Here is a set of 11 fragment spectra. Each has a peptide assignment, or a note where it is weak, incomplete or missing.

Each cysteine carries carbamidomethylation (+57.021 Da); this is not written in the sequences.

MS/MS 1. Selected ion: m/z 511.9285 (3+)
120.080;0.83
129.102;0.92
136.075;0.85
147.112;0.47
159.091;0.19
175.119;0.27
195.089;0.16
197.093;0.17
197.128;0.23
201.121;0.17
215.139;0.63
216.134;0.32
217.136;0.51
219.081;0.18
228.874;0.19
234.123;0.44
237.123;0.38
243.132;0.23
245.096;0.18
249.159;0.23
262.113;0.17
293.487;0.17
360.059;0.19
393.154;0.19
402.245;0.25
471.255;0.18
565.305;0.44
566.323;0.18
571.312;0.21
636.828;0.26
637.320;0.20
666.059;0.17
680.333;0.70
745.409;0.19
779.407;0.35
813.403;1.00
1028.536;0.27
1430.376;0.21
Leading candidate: NFMISKPDSELPR - 95%
Monoisotopic mass: 1532.7657 Da; Taxon: Caenorhabditis elegans
Fragment annotation:
175.119,y(1)
813.403,y(7)
471.255,y(8) 2+
1028.536,y(9)
571.312,y(10) 2+
636.828,y(11) 2+
393.154,b(3)
680.333,b(12) 2+
245.096,b(2)-NH3
234.123,a(2)
120.080,imm. F

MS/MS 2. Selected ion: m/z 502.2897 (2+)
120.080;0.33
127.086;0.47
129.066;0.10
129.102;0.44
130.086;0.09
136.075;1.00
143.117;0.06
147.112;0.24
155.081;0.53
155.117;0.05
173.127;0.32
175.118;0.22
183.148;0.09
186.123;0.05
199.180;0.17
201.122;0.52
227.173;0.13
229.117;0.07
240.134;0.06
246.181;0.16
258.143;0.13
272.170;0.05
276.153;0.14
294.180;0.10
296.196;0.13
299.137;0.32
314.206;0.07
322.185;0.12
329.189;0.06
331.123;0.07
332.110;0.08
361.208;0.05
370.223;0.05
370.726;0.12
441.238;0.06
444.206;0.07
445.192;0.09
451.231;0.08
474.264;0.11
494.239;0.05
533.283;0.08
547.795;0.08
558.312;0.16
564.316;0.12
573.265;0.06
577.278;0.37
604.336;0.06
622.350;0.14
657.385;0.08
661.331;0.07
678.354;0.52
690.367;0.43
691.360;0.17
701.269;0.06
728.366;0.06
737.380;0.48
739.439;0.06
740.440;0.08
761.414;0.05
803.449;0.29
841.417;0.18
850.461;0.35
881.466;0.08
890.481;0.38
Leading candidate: LSILSEDVK - 90%
Monoisotopic mass: 1002.5597 Da; Taxon: Caenorhabditis elegans
Fragment annotation:
147.112,y(1)
246.181,y(2)
361.208,y(3)
577.278,y(5)
690.367,y(6)
803.449,y(7)
890.481,y(8)
201.122,b(2)
314.206,b(3)
129.102,y(1)-H2O
130.086,y(1)-NH3
296.196,b(3)-H2O
173.127,a(2)
332.110,internal-SED
445.192,internal-LSED

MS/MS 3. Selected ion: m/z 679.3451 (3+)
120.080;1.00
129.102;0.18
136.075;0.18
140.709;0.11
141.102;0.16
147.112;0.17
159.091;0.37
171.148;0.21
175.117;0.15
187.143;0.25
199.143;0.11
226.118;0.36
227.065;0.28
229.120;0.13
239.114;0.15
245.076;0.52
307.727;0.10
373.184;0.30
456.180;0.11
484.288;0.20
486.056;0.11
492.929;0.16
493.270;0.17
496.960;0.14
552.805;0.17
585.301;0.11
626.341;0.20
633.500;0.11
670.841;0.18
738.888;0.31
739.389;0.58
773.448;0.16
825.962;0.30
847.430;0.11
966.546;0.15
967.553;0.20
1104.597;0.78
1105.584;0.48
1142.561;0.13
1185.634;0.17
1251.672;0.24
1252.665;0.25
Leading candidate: EDFPAPQFPYAVEELKR - 85%; anything else - 15%
Monoisotopic mass: 2035.0051 Da; Taxon: Caenorhabditis elegans
Fragment annotation:
175.117,y(1)
773.448,y(6)
1104.597,y(9)
552.805,y(9) 2+
1251.672,y(10)
626.341,y(10) 2+
738.888,y(12) 2+
245.076,b(2)
227.065,b(2)-H2O
373.184,internal-PQF
120.080,imm. F
136.075,imm. Y
1252.665,y(10) isotope

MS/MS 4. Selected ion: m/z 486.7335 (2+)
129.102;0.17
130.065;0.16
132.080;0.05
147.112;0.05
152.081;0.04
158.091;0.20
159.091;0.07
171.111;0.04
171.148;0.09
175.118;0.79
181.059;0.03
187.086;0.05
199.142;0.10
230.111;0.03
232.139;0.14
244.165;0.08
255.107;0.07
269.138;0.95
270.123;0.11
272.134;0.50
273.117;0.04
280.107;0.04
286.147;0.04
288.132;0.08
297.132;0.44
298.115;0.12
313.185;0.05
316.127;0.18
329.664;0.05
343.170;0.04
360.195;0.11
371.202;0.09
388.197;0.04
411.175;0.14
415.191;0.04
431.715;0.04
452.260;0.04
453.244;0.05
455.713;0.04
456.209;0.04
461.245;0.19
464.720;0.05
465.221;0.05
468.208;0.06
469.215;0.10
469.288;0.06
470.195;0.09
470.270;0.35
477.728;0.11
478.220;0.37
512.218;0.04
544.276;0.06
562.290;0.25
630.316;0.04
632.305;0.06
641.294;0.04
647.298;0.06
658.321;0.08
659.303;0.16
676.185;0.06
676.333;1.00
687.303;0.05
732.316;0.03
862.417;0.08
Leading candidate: no reliable match

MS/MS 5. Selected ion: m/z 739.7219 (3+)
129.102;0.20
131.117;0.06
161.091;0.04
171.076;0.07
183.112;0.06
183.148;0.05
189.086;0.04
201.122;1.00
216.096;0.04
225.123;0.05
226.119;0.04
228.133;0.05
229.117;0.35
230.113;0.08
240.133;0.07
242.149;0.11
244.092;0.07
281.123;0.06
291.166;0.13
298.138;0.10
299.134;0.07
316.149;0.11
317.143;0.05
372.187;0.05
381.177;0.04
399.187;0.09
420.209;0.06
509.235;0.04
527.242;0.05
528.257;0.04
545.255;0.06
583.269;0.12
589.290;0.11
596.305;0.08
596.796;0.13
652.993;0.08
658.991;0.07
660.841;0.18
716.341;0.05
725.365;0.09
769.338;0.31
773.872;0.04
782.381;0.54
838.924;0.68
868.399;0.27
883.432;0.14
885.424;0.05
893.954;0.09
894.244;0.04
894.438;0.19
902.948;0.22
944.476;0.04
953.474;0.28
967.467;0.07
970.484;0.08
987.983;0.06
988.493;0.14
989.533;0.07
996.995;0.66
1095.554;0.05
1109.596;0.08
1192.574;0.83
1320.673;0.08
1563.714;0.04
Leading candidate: unknown

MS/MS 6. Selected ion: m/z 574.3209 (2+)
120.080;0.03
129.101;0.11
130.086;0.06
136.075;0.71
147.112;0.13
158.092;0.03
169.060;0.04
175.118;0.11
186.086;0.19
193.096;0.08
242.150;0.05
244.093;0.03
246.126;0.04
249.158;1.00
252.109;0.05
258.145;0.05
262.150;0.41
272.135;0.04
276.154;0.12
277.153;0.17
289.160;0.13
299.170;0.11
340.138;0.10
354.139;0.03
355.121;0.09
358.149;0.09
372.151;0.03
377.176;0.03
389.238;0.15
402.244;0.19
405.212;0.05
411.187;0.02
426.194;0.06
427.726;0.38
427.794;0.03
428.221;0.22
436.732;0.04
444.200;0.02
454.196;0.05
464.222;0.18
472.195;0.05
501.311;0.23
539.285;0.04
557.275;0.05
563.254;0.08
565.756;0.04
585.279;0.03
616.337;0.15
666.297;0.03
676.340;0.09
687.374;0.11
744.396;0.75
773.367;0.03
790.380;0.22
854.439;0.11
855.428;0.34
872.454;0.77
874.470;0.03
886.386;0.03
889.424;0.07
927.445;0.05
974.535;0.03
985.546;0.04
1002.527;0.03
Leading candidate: unidentified

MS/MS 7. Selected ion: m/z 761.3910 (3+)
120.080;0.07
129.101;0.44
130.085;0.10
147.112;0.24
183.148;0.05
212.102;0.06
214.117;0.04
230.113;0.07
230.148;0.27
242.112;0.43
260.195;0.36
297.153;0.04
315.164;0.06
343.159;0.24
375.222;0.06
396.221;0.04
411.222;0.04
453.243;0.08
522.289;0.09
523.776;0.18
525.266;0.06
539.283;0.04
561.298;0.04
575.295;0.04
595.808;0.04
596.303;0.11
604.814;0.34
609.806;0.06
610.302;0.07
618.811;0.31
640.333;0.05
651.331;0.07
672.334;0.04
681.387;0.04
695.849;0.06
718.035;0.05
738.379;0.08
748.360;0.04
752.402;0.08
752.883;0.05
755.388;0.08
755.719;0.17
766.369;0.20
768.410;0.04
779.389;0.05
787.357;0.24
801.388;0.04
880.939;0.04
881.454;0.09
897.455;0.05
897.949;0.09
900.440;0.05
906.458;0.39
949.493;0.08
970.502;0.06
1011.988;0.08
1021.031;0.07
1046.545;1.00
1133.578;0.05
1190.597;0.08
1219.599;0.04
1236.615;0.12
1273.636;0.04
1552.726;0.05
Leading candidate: not identified

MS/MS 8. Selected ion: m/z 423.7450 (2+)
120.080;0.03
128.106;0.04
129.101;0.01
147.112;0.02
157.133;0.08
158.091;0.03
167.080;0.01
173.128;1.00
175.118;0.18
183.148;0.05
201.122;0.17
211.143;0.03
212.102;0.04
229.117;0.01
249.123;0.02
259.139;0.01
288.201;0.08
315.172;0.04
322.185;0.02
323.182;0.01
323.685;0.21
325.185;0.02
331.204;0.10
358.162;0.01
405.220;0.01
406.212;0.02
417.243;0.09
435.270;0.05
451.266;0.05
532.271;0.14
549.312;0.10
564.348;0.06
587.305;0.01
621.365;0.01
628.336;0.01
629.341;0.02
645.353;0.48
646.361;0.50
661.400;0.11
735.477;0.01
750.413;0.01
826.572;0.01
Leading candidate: SIPNLFR - 85%; anything else - 15%
Monoisotopic mass: 845.4759 Da; Taxon: Caenorhabditis elegans
Fragment annotation:
175.118,y(1)
322.185,y(2)
435.270,y(3)
549.312,y(4)
646.361,y(5)
323.685,y(5) 2+
201.122,b(2)
158.091,y(1)-NH3
629.341,y(5)-NH3
315.172,y(5)-NH3 2+
173.128,a(2)
183.148,internal-IP-CO
211.143,internal-IP
212.102,internal-PN
325.185,internal-IPN
120.080,imm. F

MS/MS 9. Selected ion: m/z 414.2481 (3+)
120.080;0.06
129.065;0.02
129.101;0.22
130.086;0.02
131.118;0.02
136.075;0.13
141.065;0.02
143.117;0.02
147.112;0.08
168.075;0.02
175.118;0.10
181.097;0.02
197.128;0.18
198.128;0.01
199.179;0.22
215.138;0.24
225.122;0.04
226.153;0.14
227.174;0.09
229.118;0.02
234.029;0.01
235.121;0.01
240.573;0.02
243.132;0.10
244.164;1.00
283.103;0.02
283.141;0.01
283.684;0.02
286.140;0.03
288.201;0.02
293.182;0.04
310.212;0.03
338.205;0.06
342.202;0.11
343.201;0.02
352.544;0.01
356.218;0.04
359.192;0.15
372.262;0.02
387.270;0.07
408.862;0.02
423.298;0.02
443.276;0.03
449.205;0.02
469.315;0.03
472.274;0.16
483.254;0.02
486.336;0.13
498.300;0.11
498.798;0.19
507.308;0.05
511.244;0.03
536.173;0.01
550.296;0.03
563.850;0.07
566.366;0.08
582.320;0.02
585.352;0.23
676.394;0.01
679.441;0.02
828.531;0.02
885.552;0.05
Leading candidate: YDGIILPPKPK - 95%
Monoisotopic mass: 1239.7227 Da
Fragment annotation:
147.112,y(1)
244.164,y(2)
372.262,y(3)
469.315,y(4)
566.366,y(5)
283.684,y(5) 2+
679.441,y(6)
449.205,b(4)
129.101,y(1)-H2O
130.086,y(1)-NH3
226.153,y(2)-H2O
286.140,internal-DGI
136.075,imm. Y

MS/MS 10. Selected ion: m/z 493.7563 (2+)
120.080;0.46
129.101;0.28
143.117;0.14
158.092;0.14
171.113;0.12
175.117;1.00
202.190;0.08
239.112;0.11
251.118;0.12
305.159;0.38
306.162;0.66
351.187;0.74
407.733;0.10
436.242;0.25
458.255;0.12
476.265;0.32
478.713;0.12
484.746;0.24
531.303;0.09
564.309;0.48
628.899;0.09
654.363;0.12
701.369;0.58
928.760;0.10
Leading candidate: not identified

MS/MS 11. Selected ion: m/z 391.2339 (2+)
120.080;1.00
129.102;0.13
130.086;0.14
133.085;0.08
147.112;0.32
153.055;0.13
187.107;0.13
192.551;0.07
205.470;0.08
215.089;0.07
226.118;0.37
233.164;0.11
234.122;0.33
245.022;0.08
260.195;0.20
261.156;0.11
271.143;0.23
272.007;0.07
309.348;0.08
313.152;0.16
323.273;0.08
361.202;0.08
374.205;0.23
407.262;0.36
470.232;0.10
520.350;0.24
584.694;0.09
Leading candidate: unidentified

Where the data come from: Organism(s): Caenorhabditis elegans. Sample details: material: embryos; treatment: heat stress (26 °C); extract: GFP-Trap immunoprecipitation. Enzymatic digestion was performed using trypsin. Instrument: Orbitrap Exploris 480; fragmentation: HCD.